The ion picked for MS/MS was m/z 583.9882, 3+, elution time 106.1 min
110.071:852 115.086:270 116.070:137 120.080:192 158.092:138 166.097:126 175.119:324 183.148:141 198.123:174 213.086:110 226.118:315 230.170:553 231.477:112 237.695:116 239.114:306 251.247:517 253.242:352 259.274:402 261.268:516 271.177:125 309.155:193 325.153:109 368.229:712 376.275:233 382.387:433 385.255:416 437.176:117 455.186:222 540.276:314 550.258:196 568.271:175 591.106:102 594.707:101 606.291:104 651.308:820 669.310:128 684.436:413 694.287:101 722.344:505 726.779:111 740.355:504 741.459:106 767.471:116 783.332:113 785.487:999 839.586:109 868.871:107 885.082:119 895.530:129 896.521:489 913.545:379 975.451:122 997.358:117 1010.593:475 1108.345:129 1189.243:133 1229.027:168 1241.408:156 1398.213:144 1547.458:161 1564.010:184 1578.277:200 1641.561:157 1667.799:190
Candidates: {"HTDTLTAPQTVSLPLR": 0.99}
Mods: none; Chemical formula: C76H128N22O25; Mass error: +0.4 ppm; Explained intensity: 56%; Bonds covered: 10 of 15; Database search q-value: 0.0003; Protein match: Blast:Synaptogenesis protein syg-2 (MGAL_10B094531, A0A8B6EGX5); Protein positions: 199-214; Organism: Mytilus galloprovincialis; Order not fixed by the main ion series: H1-T2, D3-T4, V11-L13, P14-L15
Peak annotations:
785.487  y7
110.071  imm(H)
651.308  b6-H2O
368.229  y3-NH3
722.344  b7-H2O
740.355  b7
896.521  y8-NH3
1010.593  y9
385.255  y3
684.436  y6
913.545  y8
175.119  y1
226.118  internal-PQ
540.276  a5
239.114  b2
455.186  b4
550.258  b5-H2O
568.271  b5
198.123  internal-PQ-CO
158.092  y1-NH3
895.530  y8-H2O
669.310  b6
271.177  y2-NH3
437.176  b4-H2O
767.471  y7-H2O

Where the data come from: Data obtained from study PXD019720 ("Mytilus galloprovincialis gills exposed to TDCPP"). The biological material was derived from Mytilus galloprovincialis. The sample: run type: fraction series; material: gills; mixed conditions: control, solvent control (acetone) and TDCPP 10 µg/L at 7 and 28 days; extract: high pH reversed-phase peptide fraction; fraction: fraction 3. Digestion protease: trypsin. MS instrument: LTQ Orbitrap Elite.